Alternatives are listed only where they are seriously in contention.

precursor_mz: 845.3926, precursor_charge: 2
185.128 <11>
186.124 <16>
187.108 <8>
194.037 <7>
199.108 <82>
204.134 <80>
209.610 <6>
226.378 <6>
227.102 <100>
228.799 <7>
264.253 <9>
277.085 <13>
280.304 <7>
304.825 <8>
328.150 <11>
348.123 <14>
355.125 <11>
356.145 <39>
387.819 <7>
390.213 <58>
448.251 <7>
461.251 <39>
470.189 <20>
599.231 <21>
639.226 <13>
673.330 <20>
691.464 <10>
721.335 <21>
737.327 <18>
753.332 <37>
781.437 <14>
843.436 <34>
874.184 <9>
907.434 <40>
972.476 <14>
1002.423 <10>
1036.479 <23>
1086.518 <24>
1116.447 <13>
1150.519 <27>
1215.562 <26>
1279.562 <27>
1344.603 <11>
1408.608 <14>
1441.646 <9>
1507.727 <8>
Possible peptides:
* IAPEENEGLM[Oxidation]EAWGK [0.99]
Mods: oxidation on M10; Molecular formula: C73H112N18O26S; Theoretical neutral mass: 1688.7716 Da; Mass error: -0.6 ppm; Explained intensity: 64%; Bonds covered: 10 of 14; Protein match: Sulfide dehydrogenase, flavoprotein subunit, putative (CT1025, Q8KDM1); Protein's organism: Chlorobaculum tepidum
Fragment ions:
b2	185.128
y2-H2O	186.124
y2-NH3	187.108
y2	204.134
int M[Oxidation]EA	348.123
int PEE	356.145
y3	390.213
y4	461.251
int PEEN	470.189
int PEENE	599.231
y6-CH4SO	673.330
y13-CH4SO++	721.335
y6	737.327
y13++	753.332
y8-CH4SO	843.436
y8	907.434
y9-CH4SO	972.476
y9	1036.479
y10-CH4SO	1086.518
y10	1150.519
y11-CH4SO	1215.562
y11	1279.562
y12-CH4SO	1344.603
y12	1408.608

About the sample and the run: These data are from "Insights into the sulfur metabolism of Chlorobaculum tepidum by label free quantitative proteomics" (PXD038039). The specimen is from Chlorobaculum tepidum TLS. Sample details: material: whole cell lysate; time: 40 hours post incubation. Proteolysis: trypsin. The method of fragmentation was HCD.